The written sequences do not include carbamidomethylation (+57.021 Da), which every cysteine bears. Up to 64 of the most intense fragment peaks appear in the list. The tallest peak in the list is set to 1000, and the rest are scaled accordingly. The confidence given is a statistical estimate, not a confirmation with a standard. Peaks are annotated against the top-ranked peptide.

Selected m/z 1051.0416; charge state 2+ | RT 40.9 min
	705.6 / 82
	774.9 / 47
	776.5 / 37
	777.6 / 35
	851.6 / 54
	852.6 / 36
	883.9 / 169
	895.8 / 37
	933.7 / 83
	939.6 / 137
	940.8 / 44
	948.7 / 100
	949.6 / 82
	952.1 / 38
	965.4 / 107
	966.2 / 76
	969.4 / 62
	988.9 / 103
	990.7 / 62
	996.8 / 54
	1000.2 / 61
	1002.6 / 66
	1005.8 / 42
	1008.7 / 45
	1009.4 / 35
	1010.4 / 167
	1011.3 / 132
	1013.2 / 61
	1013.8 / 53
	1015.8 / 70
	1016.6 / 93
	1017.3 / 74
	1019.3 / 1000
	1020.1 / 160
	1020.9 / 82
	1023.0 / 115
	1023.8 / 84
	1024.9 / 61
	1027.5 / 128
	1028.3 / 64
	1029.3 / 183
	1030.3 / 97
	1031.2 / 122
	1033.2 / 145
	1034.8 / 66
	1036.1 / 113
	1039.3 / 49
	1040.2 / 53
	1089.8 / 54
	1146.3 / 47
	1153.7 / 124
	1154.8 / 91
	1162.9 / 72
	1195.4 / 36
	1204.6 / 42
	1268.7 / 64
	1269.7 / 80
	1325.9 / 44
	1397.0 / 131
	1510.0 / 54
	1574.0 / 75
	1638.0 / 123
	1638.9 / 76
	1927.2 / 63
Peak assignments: 705.6: b(7) | 776.5: y(7) | 883.9: y(16)++ | 939.6: y(8) | 940.8: y(8) M+1 | 948.7: b(9) | 965.4: y(17)++ | 1153.7: y(10) | 1154.8: y(10) M+1 | 1162.9: b(11) | 1268.7: y(11) | 1325.9: b(12) | 1397.0: y(12) | 1510.0: y(13) | 1638.0: y(15) | 1638.9: y(15) M+1 | 1927.2: b(18)
Call: TAYKGALQDTIYQLM(ox)GGVR - almost certain
Mods: oxidation on M15
Formula: C92H149N25O29S
Theoretical neutral mass: 2100.0674 Da
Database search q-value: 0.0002
Species: Staphylococcus aureus
Precursor neutral mass: 2100.069 Da

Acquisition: This sample is of Staphylococcus aureus origin. Conditions of this sample: genotype: srtA deletion; treatment: albumin bait; extract: albumin pull-down. The protein sample was treated with trypsin for digestion. The instrument in this experiment was LTQ Orbitrap Elite; ions were fragmented by CID. MS2 resolution: low (0.5 m/z tolerance).